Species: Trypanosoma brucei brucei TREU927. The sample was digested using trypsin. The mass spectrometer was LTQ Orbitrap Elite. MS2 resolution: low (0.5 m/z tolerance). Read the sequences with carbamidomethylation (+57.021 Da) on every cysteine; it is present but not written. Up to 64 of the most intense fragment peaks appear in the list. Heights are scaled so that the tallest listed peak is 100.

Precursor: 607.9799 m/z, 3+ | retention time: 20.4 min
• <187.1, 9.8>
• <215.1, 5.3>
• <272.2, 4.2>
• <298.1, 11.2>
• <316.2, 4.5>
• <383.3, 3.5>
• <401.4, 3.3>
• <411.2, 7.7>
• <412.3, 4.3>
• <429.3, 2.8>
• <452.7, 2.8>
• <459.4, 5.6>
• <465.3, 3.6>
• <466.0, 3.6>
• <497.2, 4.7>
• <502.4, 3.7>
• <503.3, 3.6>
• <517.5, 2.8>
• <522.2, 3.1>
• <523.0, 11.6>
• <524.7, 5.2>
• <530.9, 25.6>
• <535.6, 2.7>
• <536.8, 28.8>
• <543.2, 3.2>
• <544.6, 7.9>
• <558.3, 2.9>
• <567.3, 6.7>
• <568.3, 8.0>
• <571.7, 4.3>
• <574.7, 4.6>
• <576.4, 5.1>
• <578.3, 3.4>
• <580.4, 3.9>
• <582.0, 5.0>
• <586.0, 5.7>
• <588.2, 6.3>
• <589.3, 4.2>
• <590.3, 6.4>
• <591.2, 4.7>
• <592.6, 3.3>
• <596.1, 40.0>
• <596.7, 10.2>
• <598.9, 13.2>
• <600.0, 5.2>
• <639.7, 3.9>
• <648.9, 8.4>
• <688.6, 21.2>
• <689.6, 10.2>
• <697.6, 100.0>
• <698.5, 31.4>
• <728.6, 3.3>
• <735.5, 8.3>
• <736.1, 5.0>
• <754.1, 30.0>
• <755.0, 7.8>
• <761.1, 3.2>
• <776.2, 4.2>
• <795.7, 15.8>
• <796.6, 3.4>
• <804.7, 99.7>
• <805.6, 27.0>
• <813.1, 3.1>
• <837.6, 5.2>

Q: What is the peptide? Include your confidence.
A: TLTLPHDSMHTATIQR
Est. probability: 99%
Close rivals: nothing close

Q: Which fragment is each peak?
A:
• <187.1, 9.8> a2
• <215.1, 5.3> b2
• <272.2, 4.2> none
• <298.1, 11.2> b3-H2O
• <316.2, 4.5> b3
• <383.3, 3.5> none
• <401.4, 3.3> none
• <411.2, 7.7> none
• <412.3, 4.3> none
• <429.3, 2.8> b4
• <452.7, 2.8> none
• <459.4, 5.6> none
• <465.3, 3.6> none
• <466.0, 3.6> none
• <497.2, 4.7> none
• <502.4, 3.7> none
• <503.3, 3.6> none
• <517.5, 2.8> none
• <522.2, 3.1> none
• <523.0, 11.6> y9²⁺
• <524.7, 5.2> none
• <530.9, 25.6> none
• <535.6, 2.7> none
• <536.8, 28.8> y14³⁺
• <543.2, 3.2> none
• <544.6, 7.9> none
• <558.3, 2.9> none
• <567.3, 6.7> none
• <568.3, 8.0> none
• <571.7, 4.3> none
• <574.7, 4.6> none
• <576.4, 5.1> none
• <578.3, 3.4> none
• <580.4, 3.9> y10²⁺
• <582.0, 5.0> none
• <586.0, 5.7> none
• <588.2, 6.3> none
• <589.3, 4.2> none
• <590.3, 6.4> none
• <591.2, 4.7> none
• <592.6, 3.3> none
• <596.1, 40.0> none
• <596.7, 10.2> none
• <598.9, 13.2> none
• <600.0, 5.2> none
• <639.7, 3.9> none
• <648.9, 8.4> y11²⁺
• <688.6, 21.2> y12-H2O²⁺
• <689.6, 10.2> none
• <697.6, 100.0> y12²⁺
• <698.5, 31.4> none
• <728.6, 3.3> none
• <735.5, 8.3> none
• <736.1, 5.0> none
• <754.1, 30.0> y13²⁺
• <755.0, 7.8> none
• <761.1, 3.2> none
• <776.2, 4.2> none
• <795.7, 15.8> none
• <796.6, 3.4> none
• <804.7, 99.7> y14²⁺
• <805.6, 27.0> none
• <813.1, 3.1> none
• <837.6, 5.2> none

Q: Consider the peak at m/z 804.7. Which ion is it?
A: m/z: 804.7 | Ion: y14²⁺ | Description: the last 14 residues (TLPHDSMHTATIQR), charge 2+